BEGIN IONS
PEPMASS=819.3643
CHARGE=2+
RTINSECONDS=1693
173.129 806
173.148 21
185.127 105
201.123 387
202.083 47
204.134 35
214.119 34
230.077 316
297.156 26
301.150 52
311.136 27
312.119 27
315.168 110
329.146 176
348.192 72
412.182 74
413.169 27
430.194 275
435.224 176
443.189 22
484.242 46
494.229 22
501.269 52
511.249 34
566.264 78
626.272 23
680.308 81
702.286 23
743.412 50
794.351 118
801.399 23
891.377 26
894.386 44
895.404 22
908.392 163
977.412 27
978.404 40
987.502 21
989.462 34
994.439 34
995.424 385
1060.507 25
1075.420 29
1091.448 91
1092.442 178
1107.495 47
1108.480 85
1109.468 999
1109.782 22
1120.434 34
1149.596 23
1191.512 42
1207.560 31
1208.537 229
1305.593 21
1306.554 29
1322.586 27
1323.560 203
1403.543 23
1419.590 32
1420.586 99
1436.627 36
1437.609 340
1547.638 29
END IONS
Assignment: TVNDVNSNNNMSYR(+10.01)
Match probability: 99%
Precursor error: +0.1 ppm
Intensity explained: 86%
Bonds covered: 12 of 13
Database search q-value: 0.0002
Source protein: Activating transcription factor 7-interacting protein 1 (ATF7IP, Q6VMQ6)
Species: Homo sapiens
Neutral mass: 1636.714 Da
Stretches of unproven order: T1-V2
Peak identities: {"a2": 173.129, "y1": 185.127, "b2": 201.123, "NS internal": 202.083, "VN internal": 214.119, "ND internal": 230.077, "b3-H2O": 297.156, "VNS internal": 301.150, "b3": 315.168, "VND internal": 329.146, "y2": 348.192, "b4-H2O": 412.182, "b4-NH3": 413.169, "b4": 430.194, "y3": 435.224, "NDVN internal": 443.189, "b5-H2O": 511.249, "y4": 566.264, "y5": 680.308, "y6": 794.351, "y7": 908.392, "y8-H2O": 977.412, "y8-NH3": 978.404, "y8": 995.424, "y9-H2O": 1091.448, "y9-NH3": 1092.442, "y9": 1109.468, "y10-NH3": 1191.512, "y10": 1208.537, "y11": 1323.560, "y12-H2O": 1419.590, "y12-NH3": 1420.586, "y12": 1437.609}

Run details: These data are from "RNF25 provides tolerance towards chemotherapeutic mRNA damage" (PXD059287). The biological source of the sample is Homo sapiens. Recorded for this sample: strain: HAP1; material: cells; dose: 5 µM; time: 4 hours; extract: diGly (ubiquitin remnant) peptide enrichment. Enzyme: trypsin. Fragmentation: HCD; instrument: Q Exactive Plus.